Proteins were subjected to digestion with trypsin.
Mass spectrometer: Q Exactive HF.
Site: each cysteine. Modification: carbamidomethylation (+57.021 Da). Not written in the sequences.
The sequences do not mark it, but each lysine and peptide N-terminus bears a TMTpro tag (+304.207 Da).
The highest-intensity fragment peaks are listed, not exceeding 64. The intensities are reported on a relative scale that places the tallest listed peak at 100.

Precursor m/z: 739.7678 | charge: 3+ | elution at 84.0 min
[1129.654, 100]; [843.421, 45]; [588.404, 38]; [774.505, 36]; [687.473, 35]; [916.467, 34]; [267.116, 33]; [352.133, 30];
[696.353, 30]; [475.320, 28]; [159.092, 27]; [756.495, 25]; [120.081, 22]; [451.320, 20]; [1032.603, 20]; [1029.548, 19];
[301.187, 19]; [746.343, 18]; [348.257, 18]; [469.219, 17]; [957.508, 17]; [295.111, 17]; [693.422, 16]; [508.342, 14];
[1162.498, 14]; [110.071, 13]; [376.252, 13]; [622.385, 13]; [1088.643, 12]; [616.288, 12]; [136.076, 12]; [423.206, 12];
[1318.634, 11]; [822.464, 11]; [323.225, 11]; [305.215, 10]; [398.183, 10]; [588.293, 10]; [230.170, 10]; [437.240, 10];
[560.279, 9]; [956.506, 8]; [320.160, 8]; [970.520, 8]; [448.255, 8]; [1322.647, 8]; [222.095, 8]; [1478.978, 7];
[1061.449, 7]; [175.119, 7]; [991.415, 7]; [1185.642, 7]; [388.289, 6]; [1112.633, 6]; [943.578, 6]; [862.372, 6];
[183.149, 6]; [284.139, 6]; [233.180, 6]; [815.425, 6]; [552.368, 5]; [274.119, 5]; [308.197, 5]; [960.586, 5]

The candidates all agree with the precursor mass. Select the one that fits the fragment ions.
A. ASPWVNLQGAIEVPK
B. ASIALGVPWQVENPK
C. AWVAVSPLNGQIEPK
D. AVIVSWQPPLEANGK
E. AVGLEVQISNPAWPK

AVIVSWQPPLEANGK, choice D.

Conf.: 99%
Peak labels: y8 (1129.654); b3 (588.404); b5 (774.505); b4 (687.473); b2 (475.320); immonium W (159.092); b5-H2O (756.495); y1 (451.320); y7 (1032.603); a1 (348.257); y4 (693.422); y2 (508.342); b1 (376.252); y3 (622.385); b7 (1088.643); y5 (822.464); intact tag (305.215); internal PPLE (437.240); y8-NH3 (1112.633); internal SW (274.119); internal PPL (308.197); b6 (960.586)
Further peaks fit a co-eluting peptide: EFDFLVTAEDGEGAGEAR [z=3] - y1 (175.119); y6 (560.279); b3 (696.353); y8 (746.343); b4 (843.421); b5 (956.506); y11 (1061.449); y12 (1162.498)